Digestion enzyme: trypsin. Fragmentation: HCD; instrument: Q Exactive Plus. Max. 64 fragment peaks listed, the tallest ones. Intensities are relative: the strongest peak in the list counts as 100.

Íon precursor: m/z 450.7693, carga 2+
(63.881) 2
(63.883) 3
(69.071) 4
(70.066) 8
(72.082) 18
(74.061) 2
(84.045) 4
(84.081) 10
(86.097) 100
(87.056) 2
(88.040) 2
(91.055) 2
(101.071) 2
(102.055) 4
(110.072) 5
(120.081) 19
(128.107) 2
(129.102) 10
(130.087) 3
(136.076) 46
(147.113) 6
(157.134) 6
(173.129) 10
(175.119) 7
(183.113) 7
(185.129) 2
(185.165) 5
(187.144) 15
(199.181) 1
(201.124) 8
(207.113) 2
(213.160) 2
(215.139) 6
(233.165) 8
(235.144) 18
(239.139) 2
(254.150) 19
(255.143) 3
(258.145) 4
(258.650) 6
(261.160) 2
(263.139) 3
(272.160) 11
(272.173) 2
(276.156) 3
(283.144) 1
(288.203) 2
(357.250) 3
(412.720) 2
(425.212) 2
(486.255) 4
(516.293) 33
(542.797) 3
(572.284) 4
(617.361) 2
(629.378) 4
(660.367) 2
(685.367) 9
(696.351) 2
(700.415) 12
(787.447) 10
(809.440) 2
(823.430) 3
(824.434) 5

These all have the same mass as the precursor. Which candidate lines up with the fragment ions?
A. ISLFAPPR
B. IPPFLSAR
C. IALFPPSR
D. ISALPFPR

It is D, ISALPFPR. Matched b and y fragment ions: 6 for A, 2 for B, 3 for C and 8 for D.

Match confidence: very strong
Fragment matches: 175.119 [y1] | 272.173 [y2] | 516.293 [y4] | 258.650 [y4 2+] | 700.415 [y6] | 787.447 [y7] | 201.124 [b2] | 272.160 [b3] | 255.143 [y2-NH3] | 183.113 [b2-H2O] | 254.150 [b3-H2O] | 173.129 [a2] | 157.134 [int(AL-CO)] | 185.129 [int(AL)] | 70.066 [imm P] | 86.097 [imm L/I] | 120.081 [imm F]